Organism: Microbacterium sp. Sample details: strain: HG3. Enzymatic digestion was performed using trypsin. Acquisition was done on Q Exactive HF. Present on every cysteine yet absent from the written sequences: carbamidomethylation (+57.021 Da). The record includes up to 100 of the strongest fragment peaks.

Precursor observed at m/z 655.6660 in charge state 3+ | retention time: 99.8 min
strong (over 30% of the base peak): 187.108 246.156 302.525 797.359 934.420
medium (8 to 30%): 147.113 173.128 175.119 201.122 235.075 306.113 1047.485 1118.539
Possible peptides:
  ISM[+15.9949]ALLAMAIHSMGFEAR	toss-up
  ISMALLAM[+15.9949]AIHSMGFEAR	long shot
Assigned peaks under the best match:
a2: 173.128
y1: 175.119
b2: 201.122
internal-SM[+15.9949]: 235.075
y2: 246.156
internal-SM[+15.9949]A: 306.113
y7: 797.359
y8: 934.420
y10: 1118.539